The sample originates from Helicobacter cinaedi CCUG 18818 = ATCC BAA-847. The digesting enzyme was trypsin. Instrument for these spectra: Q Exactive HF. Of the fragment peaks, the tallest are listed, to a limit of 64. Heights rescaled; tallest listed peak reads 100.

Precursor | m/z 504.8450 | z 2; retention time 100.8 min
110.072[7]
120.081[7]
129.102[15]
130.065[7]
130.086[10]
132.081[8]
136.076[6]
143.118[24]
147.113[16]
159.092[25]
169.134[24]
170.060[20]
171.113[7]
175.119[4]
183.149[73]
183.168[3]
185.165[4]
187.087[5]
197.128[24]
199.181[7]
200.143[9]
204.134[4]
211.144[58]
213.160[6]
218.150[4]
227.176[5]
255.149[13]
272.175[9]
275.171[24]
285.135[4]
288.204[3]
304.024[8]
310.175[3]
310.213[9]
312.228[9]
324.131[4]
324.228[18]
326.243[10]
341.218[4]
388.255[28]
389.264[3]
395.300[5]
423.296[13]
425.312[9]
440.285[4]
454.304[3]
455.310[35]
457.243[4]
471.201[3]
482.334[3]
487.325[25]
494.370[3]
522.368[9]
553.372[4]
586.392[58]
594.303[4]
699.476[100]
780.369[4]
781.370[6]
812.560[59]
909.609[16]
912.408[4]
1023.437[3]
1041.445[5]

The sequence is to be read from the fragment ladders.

The precursor ion at m/z 504.8450 carries charge 2+, so its neutral mass is 1007.675 Da.

y ions: C-terminus first, starting mass water plus a proton (19.018):
y1 147.113: +128.095 = K
y2 218.150: +71.037 = A
y3 275.171: +57.021 = G
y4 388.255: +113.084 = L/I
y5 487.325: +99.070 = V
y6 586.392: +99.067 = V
y7 699.476: +113.084 = L/I
y8 812.560: +113.084 = L/I
y9 909.609: +97.049 = P
Remainder from the last y ion to MH+: 99.07 = V

b-ion series, N-terminus onward, starting at 1.007 (a proton):
b2 197.128: +196.121 = possibly P + V
b3 310.213: +113.085 = L/I
b4 423.296: +113.083 = L/I
b5 522.368: +99.072 = V

Result: VPLIVVIGAK, 1007.674 Da (calculated). The mass differences alone cannot distinguish L from I.

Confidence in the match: near certain, 99%
Peak assignments:
- 147.113: y1
- 218.150: y2
- 275.171: y3
- 388.255: y4
- 487.325: y5
- 586.392: y6
- 699.476: y7
- 812.560: y8
- 909.609: y9
- 455.310: y9++
- 197.128: b2
- 310.213: b3
- 423.296: b4
- 522.368: b5
- 129.102: y1-H2O
- 130.086: y1-NH3
- 169.134: a2
- 395.300: a4
- 494.370: a5
- 143.118: internal IG-CO
- 171.113: internal IG
- 183.149: internal PL-CO
- 185.165: internal IV-CO
- 199.181: internal LI-CO
- 211.144: internal PL
- 213.160: internal IV
- 227.176: internal LI
- 312.228: internal IVV
- 324.228: internal PLI
- 326.243: internal LIV
- 341.218: internal VIGA
- 425.312: internal LIVV